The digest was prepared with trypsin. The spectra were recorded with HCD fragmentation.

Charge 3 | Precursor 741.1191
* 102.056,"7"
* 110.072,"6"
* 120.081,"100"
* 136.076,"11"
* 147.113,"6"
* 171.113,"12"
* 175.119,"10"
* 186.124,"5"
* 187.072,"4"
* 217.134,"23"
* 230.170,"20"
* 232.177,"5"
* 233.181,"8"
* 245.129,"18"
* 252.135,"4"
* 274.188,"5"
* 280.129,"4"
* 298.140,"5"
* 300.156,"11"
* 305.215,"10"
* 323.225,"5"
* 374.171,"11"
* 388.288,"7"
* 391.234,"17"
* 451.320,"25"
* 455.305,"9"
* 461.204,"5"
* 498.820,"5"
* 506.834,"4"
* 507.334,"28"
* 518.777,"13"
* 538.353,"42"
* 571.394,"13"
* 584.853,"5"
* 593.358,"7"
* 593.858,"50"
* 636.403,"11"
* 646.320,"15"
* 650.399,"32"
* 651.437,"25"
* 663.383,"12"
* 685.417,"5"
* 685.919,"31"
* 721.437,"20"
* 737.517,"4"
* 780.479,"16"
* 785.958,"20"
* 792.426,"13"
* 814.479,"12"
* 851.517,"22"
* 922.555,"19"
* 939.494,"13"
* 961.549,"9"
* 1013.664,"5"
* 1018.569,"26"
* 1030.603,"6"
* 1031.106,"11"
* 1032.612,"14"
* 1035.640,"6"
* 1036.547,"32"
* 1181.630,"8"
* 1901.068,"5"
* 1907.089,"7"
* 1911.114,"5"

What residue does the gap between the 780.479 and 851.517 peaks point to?
The interval measures 71.038 and matches alanine (A), residue mass 71.037.

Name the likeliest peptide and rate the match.
1) [TMTpro]-K[TMTpro]TASW[Trp->Kynurenin]LAAELSK[TMTpro] | high, 90%

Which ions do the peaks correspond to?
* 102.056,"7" immonium E
* 110.072,"6" unknown
* 120.081,"100" unknown
* 136.076,"11" unknown
* 147.113,"6" unknown
* 171.113,"12" unknown
* 175.119,"10" unknown
* 186.124,"5" unknown
* 187.072,"4" unknown
* 217.134,"23" unknown
* 230.170,"20" unknown
* 232.177,"5" unknown
* 233.181,"8" unknown
* 245.129,"18" unknown
* 252.135,"4" unknown
* 274.188,"5" unknown
* 280.129,"4" unknown
* 298.140,"5" unknown
* 300.156,"11" unknown
* 305.215,"10" whole tag
* 323.225,"5" unknown
* 374.171,"11" unknown
* 388.288,"7" unknown
* 391.234,"17" unknown
* 451.320,"25" y1
* 455.305,"9" b3++
* 461.204,"5" unknown
* 498.820,"5" b4++
* 506.834,"4" unknown
* 507.334,"28" unknown
* 518.777,"13" unknown
* 538.353,"42" y2
* 571.394,"13" unknown
* 584.853,"5" b5-H2O++
* 593.358,"7" unknown
* 593.858,"50" b5++
* 636.403,"11" unknown
* 646.320,"15" unknown
* 650.399,"32" b6++
* 651.437,"25" y3
* 663.383,"12" unknown
* 685.417,"5" unknown
* 685.919,"31" b7++
* 721.437,"20" b8++
* 737.517,"4" b1
* 780.479,"16" y4
* 785.958,"20" b9++
* 792.426,"13" unknown
* 814.479,"12" unknown
* 851.517,"22" y5
* 922.555,"19" y6
* 939.494,"13" unknown
* 961.549,"9" unknown
* 1013.664,"5" unknown
* 1018.569,"26" unknown
* 1030.603,"6" unknown
* 1031.106,"11" unknown
* 1032.612,"14" unknown
* 1035.640,"6" y7
* 1036.547,"32" unknown
* 1181.630,"8" unknown
* 1901.068,"5" unknown
* 1907.089,"7" unknown
* 1911.114,"5" unknown

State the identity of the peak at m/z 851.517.
Identity of m/z 851.517: y5 - the last 5 residues (AELSK), charge 1+.

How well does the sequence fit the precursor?
The error is +2.5 ppm relative to the theoretical m/z of 741.1173.

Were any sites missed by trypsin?
n = 1; after K1.